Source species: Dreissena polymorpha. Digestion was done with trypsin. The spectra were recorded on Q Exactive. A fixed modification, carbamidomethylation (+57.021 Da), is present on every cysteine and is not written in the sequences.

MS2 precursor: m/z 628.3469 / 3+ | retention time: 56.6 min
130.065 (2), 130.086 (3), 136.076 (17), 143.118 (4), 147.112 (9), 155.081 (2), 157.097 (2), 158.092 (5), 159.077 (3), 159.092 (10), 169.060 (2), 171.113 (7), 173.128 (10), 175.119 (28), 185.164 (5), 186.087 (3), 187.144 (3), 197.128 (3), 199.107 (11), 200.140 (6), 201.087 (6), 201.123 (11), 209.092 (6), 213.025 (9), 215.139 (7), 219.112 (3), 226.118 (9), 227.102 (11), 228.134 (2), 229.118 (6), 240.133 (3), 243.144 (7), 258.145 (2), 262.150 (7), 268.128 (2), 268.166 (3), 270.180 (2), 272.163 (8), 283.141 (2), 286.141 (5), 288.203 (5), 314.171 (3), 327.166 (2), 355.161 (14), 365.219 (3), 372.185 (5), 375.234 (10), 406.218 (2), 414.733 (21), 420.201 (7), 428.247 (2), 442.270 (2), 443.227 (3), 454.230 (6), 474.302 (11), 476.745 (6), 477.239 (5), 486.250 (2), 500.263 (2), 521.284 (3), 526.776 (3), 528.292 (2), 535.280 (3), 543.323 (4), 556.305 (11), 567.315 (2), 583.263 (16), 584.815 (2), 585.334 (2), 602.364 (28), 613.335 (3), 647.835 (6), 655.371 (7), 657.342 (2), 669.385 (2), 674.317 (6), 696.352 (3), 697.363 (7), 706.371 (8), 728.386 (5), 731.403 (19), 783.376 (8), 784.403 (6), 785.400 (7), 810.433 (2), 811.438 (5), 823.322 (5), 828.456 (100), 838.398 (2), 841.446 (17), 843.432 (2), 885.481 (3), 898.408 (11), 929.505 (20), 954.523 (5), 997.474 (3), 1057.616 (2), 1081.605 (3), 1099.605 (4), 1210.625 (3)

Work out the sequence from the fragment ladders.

Precursor m/z = 628.3469, charge = 3+, neutral mass = 1882.019 Da.

y series, read from the C-terminus, starting from water plus a proton (19.018):
y1 175.119: +156.101 = R
y2 262.150: +87.031 = S
y3 375.234: +113.084 = L/I
y4 474.302: +99.068 = V
y5 602.364: +128.062 = Q
y6 731.403: +129.039 = E
y7 828.456: +97.053 = P
y8 929.505: +101.049 = T
y10 1099.605: +170.100 = possibly A + V, or G + L/I (order not shown)
Gap between the last y ion and the whole peptide (MH+): 783.42 = residues not identified by this step

b ions in order from the N-terminus, measured from a proton (1.007):
b2 243.144: +242.137 = possibly E + L/I, or K + N (order not shown)
b3 372.185: +129.041 = E
b4 443.227: +71.042 = A
b5 556.305: +113.078 = L/I
b6 655.371: +99.066 = V
b 841.446: +186.075 = possibly W, or A + D, or E + G (order not shown)
b 954.523: +113.077 = L/I

Across the two ladders, b 655.371 to the complement of y 1099.605: 129.06 = E
Across the two ladders, b 841.446 to the complement of y 1099.605: 57.02 = G

The steps fix <gap 242.137>EALVEGLTPEQVLSR, where a mass stands for residues that they leave open. Read L as L or I.

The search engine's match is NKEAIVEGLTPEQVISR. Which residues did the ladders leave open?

NK weighs 242.138, for the gap of 242.137.
Its calculated mass is 1882.016 Da, and the precursor gives 1882.019.

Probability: 99%
Assignments: {"int GL-28": 143.118, "y1-17": 158.092, "int GL": 171.113, "int IS-28": 173.128, "y1": 175.119, "int LT-28": 187.144, "int LT-18": 197.128, "int TP": 199.107, "int QV-28": 200.140, "int EA": 201.087, "int IS": 201.123, "int PE-18": 209.092, "int LT": 215.139, "b2-17": 226.118, "int PE": 227.102, "int QV": 228.134, "int VE": 229.118, "int KE-18": 240.133, "b2": 243.144, "int KE": 258.145, "y2": 262.150, "int VEG-18": 268.128, "int VEG": 286.141, "int EAI": 314.171, "b3-17": 355.161, "b3": 372.185, "y3": 375.234, "y7-17^2+": 406.218, "y7^2+": 414.733, "int QVIS": 428.247, "b4": 443.227, "int PEQV": 454.230, "y4": 474.302, "b10^2+": 528.292, "b5": 556.305, "int PEQVI": 567.315, "y5-17": 585.334, "y5": 602.364, "b6": 655.371, "b13-18^2+": 696.352, "y6": 731.403, "y7-18": 810.433, "b15^2+": 811.438, "y7": 828.456, "b8": 841.446, "y8": 929.505, "b9": 954.523, "y10-18": 1081.605, "y10": 1099.605, "y11-18": 1210.625}